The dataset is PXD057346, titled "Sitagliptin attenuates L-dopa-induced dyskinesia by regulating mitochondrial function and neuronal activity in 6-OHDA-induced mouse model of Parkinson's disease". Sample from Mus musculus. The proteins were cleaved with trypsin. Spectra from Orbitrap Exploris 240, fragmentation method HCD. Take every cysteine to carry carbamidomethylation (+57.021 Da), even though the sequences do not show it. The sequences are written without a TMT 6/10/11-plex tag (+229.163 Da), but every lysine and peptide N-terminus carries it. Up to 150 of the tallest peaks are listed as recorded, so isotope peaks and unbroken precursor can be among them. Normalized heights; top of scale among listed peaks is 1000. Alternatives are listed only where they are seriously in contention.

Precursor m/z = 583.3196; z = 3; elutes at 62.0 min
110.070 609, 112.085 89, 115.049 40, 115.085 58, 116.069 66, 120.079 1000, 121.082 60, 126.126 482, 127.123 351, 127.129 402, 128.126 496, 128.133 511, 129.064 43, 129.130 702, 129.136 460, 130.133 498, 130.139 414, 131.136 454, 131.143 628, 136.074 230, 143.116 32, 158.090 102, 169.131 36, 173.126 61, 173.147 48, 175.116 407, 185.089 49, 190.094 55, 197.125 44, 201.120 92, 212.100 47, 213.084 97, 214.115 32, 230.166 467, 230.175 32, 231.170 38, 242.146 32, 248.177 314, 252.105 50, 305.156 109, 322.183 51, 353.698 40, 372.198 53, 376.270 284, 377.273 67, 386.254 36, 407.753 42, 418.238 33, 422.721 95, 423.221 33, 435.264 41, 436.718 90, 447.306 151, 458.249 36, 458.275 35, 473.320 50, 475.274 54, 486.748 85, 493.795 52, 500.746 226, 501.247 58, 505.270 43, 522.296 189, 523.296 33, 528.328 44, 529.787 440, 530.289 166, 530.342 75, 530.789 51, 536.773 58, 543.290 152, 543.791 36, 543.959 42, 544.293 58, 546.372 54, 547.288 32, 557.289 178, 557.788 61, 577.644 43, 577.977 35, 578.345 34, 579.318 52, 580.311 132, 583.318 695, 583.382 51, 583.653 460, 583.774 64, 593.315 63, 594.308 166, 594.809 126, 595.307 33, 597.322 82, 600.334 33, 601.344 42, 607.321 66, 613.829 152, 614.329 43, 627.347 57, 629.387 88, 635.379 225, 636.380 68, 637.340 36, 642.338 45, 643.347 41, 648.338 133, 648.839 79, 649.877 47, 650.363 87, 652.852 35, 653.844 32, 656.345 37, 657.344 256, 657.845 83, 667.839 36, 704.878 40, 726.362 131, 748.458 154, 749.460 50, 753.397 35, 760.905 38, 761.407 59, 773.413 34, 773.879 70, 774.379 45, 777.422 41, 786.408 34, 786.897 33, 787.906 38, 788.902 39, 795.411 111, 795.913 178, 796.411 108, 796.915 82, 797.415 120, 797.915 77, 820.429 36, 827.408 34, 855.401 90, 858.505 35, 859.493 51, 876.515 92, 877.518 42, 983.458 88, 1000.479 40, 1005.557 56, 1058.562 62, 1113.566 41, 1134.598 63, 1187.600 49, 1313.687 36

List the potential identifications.
NNREEQIISLFR (firm, 99%)

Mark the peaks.
175.116 [y1], 322.183 [y2], 435.264 [y3], 522.296 [y4], 635.379 [y5], 748.458 [y6], 876.515 [y7], 1005.557 [y8], 1134.598 [y9], 458.249 [b2], 372.198 [b4^2], 436.718 [b5^2], 1000.479 [b6], 500.746 [b6^2], 1113.566 [b7], 557.289 [b7^2], 613.829 [b8^2], 1313.687 [b9], 657.344 [b9^2], 158.090 [y1-NH3], 305.156 [y2-NH3], 418.238 [y3-NH3], 505.270 [y4-NH3], 858.505 [y7-H2O], 859.493 [y7-NH3], 637.340 [y10-NH3^2], 597.322 [b3-NH3], 726.362 [b4-NH3], 855.401 [b5-NH3], 983.458 [b6-NH3], 648.338 [b9-H2O^2], 704.878 [b10-H2O^2], 577.644 [precursor-NH3^3], 583.318 [precursor^3], 173.126 [internal IS-CO], 201.120 [internal IS], 242.146 [internal QI], 112.085 [immonium R-NH3], 120.079 [immonium F], 230.166 [cleaved tag], 126.126 [reporter ion], 127.123 [reporter ion], 127.129 [reporter ion], 128.126 [reporter ion], 128.133 [reporter ion], 129.130 [reporter ion], 129.136 [reporter ion], 130.133 [reporter ion], 130.139 [reporter ion], 131.136 [reporter ion], 131.143 [reporter ion], 121.082 [immonium F isotope], 231.170 [cleaved tag isotope], 501.247 [b6^2 isotope], 523.296 [y4 isotope], 557.788 [b7^2 isotope], 577.977 [precursor-NH3^3 isotope], 583.653 [precursor^3 isotope], 614.329 [b8^2 isotope], 636.380 [y5 isotope], 648.839 [b9-H2O^2 isotope], 657.845 [b9^2 isotope], 749.460 [y6 isotope], 877.518 [y7 isotope]

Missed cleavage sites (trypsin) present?
1; cleavage was missed after R3.